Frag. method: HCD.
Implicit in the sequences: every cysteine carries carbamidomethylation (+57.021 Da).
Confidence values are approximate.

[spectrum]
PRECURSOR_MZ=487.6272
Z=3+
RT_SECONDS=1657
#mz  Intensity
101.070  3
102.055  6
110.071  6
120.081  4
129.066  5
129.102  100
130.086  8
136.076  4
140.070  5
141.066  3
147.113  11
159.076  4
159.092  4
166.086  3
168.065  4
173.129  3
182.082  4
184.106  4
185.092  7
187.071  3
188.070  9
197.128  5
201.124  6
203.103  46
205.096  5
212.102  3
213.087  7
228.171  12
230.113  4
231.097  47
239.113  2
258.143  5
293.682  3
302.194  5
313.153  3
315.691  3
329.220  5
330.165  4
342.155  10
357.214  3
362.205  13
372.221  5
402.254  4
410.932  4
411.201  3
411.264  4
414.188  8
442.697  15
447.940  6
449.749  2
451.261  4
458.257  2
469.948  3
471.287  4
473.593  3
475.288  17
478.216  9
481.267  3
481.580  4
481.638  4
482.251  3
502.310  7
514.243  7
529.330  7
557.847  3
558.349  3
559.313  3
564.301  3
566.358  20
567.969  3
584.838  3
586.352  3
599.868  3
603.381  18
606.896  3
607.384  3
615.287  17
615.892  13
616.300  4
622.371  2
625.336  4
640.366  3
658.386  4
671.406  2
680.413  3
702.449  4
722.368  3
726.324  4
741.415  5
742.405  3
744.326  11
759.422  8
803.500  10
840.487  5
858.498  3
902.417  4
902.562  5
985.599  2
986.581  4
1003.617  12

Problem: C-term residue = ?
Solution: That is lysine (K).

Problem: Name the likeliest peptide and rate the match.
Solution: TEVKTVTVKISQK
Reliability: 99%

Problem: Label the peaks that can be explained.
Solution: {"129.102": "y1-H2O", "231.097": "b2", "203.103": "a2", "566.358": "y10(2+)", "603.381": "y5", "475.288": "y4", "362.205": "y3", "615.892": "y11(2+)", "1003.617": "y9", "228.171": "internal VK", "147.113": "y1", "803.500": "y7", "130.086": "y1-NH3", "759.422": "b7", "502.310": "y9(2+)", "213.087": "b2-H2O", "201.124": "internal TV", "102.055": "immonium E", "902.562": "y8", "258.143": "y2-NH3", "302.194": "y5(2+)", "329.220": "internal VKT", "840.487": "b8-H2O", "741.415": "b7-H2O", "411.264": "y11(3+)+i", "986.581": "b9", "702.449": "y6", "658.386": "b6", "402.254": "y7(2+)", "410.932": "y11(3+)", "330.165": "b3", "607.384": "y11-NH3(2+)", "640.366": "b6-H2O", "357.214": "internal EVK", "858.498": "b8", "293.682": "y5-NH3(2+)", "173.129": "internal TV-CO", "680.413": "y12(2+)", "101.070": "immonium Q", "559.313": "b5", "586.352": "y5-NH3", "742.405": "b7-NH3", "606.896": "y11-H2O(2+)", "558.349": "y10-NH3(2+)+i", "557.847": "y10-NH3(2+)", "671.406": "y12-H2O(2+)", "458.257": "b4", "985.599": "y9-H2O"}